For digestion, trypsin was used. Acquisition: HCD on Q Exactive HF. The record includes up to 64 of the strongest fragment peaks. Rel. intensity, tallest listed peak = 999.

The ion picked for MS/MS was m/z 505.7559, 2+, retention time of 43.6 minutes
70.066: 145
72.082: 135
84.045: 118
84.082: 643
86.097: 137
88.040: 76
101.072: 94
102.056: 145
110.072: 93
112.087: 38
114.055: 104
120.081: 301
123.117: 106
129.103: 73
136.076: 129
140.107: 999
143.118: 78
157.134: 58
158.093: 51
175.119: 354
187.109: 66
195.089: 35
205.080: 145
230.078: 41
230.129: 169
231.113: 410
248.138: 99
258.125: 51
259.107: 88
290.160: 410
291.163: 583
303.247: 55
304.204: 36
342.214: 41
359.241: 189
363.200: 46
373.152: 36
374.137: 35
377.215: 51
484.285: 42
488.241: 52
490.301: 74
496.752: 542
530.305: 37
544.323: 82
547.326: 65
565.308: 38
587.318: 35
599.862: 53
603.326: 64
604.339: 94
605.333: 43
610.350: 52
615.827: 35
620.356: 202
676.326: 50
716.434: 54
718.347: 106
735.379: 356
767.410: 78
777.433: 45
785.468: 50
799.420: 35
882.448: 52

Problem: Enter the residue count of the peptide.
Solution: It has 7 residues.

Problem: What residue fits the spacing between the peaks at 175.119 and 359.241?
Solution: A difference of 184.122 is observed; it matches lysine (K) with propionylation, residue mass 184.121.

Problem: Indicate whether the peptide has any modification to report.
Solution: Yep: propionylation on K6.

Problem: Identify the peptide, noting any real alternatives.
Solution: QFDNFK[Propionyl]R
Reliability: good, 90%

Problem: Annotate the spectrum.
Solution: precursor-H2O 2+ (496.752) | y5 (735.379) | y1 (175.119) | immonium F (120.081) | y4 (620.356) | y2 (359.241) | immonium Q-NH3 (84.045) | y5-NH3 (718.347) | a2 (248.138) | a1 (101.072) | b2-NH3 (259.107) | immonium D (88.040) | y4-NH3 (603.326) | y6 (882.448) | b2-H2O (258.125) | y1-NH3 (158.093) | y2-NH3 (342.214) | immonium R-NH3 (112.087) | b3-H2O (373.152) | b3-NH3 (374.137)